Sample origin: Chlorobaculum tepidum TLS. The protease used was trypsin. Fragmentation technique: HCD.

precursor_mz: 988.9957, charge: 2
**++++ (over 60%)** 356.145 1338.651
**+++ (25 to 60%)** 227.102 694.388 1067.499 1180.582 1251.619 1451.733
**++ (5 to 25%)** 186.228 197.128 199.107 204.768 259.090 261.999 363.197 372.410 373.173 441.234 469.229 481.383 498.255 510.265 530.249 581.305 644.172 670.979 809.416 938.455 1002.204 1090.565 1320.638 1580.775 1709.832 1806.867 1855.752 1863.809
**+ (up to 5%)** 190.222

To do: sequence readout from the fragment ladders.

Precursor neutral mass is 1975.977 Da (m/z 988.9957, charge state 2+).

y ladder as read from the C-terminus, with water plus a proton (19.018) as the base:
y? 363.197: +344.179 = an open gap
y? 510.265: +147.068 = F
y? 581.305: +71.040 = A
y? 694.388: +113.083 = L/I
y? 809.416: +115.028 = D
y? 938.455: +129.039 = E
y? 1067.499: +129.044 = E
y? 1180.582: +113.083 = L/I
y? 1251.619: +71.037 = A
y? 1338.651: +87.032 = S
y? 1451.733: +113.082 = L/I
y? 1580.775: +129.042 = E
y? 1709.832: +129.057 = E
y? 1806.867: +97.035 = P
Interval from the last y ion to the full peptide (MH+): 170.12 = a gap that fits A + V, or G + L/I (order open)

Result: [170.12 Da]PEELSALEEDLAF[344.179 Da], incomplete where a mass is shown. L stands for leucine or isoleucine, which have the same mass.

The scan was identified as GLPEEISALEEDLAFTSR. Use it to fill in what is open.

GL accounts for the 170.12 gap (calc. 170.106).
TSR accounts for the 344.179 gap (calc. 344.181).
The whole peptide comes to 1975.974 Da, against 1975.977 measured.

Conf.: 0.99
Fragment assignments:
mz,ion
363.197,y3 +TSR
510.265,y4 +F
581.305,y5 +A
694.388,y6 +L
809.416,y7 +D
938.455,y8 +E
1067.499,y9 +E
1180.582,y10 +L
1251.619,y11 +A
1338.651,y12 +S
1451.733,y13 +I
1580.775,y14 +E
1709.832,y15 +E
1806.867,y16 +P
1320.638,y12-H2O
199.107,PE-CO internal
227.102,PE internal
259.090,EE internal
356.145,PEE internal
469.229,LPEE internal